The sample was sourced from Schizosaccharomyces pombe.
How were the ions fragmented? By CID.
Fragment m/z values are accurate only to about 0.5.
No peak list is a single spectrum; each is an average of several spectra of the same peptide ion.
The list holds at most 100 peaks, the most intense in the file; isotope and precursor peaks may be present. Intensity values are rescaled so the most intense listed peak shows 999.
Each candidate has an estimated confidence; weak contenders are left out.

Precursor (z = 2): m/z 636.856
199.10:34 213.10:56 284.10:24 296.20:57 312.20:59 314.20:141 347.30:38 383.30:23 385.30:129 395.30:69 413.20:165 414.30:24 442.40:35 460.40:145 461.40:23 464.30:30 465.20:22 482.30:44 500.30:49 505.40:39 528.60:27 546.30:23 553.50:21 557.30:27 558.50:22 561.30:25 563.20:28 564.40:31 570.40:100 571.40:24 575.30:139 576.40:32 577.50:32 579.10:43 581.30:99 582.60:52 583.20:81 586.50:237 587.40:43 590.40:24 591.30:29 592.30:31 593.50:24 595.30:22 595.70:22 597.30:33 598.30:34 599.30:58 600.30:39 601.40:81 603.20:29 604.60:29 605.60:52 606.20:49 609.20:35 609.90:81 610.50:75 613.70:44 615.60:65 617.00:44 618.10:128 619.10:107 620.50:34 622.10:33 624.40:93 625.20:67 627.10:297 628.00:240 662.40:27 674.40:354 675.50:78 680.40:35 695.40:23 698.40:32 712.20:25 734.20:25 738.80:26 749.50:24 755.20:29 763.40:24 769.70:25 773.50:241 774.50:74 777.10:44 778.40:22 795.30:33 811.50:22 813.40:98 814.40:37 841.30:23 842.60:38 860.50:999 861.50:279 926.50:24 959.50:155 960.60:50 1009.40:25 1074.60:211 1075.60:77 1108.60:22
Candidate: TPDVSVVDLTVK
Conf.: secure, 99%
Other contenders: none
Modified residues: none; Monoisotopic mass: 1271.6973 Da; Intensity explained: 57%
Interpreted peaks:
- b2, 199.10
- b3-H2O, 296.20
- b3, 314.20
- y3, 347.30
- a4, 385.30
- b4, 413.20
- b4 iso1, 414.30
- y4, 460.40
- y4 iso1, 461.40
- b5-H2O, 482.30
- b5, 500.30
- y5-H2O, 557.30
- y5, 575.30
- y5 iso1, 576.40
- b6-H2O, 581.30
- y11++, 586.50
- b6, 599.30
- y6, 674.40
- y6 iso1, 675.50
- b7-H2O, 680.40
- b7, 698.40
- y7, 773.50
- y7 iso1, 774.50
- b8-H2O, 795.30
- b8, 813.40
- b8 iso1, 814.40
- y8, 860.50
- y8 iso1, 861.50
- b9, 926.50
- y9, 959.50
- y9 iso1, 960.60
- y10, 1074.60
- y10 iso1, 1075.60
- b11-H2O, 1108.60